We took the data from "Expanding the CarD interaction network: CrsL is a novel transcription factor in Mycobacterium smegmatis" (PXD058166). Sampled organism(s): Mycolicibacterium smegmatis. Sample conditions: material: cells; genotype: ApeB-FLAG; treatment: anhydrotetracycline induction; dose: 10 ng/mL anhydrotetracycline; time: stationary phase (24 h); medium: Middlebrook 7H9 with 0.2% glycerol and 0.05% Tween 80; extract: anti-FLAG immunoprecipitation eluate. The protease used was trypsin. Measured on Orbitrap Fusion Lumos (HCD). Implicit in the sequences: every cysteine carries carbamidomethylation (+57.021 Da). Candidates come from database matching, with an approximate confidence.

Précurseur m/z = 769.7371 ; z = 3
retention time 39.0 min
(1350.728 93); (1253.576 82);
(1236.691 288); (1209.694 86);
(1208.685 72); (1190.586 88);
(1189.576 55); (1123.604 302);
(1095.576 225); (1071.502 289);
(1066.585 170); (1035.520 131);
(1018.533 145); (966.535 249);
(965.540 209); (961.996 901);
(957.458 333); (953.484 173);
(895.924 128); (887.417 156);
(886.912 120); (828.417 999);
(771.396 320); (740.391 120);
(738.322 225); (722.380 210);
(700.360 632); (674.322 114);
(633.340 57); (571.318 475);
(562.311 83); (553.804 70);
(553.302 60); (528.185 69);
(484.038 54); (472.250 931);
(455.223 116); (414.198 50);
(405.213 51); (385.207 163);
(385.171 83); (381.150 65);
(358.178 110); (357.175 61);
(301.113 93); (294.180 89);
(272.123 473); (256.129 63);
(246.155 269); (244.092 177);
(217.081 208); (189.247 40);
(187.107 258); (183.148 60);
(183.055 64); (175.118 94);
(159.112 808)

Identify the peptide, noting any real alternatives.
AAELPVREVTGLNEGAEVPEAR
Probability correct: 99%

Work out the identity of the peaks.
y1 at 175.118 | y2 at 246.155 | y4 at 472.250 | y5 at 571.318 | y6 at 700.360 | y7 at 771.396 | y8 at 828.417 | y9 at 957.458 | y10 at 1071.502 | y18(2+) at 961.996 | y19(2+) at 1018.533 | y20(3+) at 722.380 | b3 at 272.123 | b4 at 385.207 | b9 at 965.540 | b10 at 1066.585 | b11 at 1123.604 | b11(2+) at 562.311 | b12 at 1236.691 | b13 at 1350.728 | b14(2+) at 740.391 | y4-NH3 at 455.223 | y5-H2O at 553.302 | y18-NH3(2+) at 953.484 | int NE at 244.092 | int NEG at 301.113 | int LNE at 357.175 | int GLNE at 414.198 | b9 iso1 at 966.535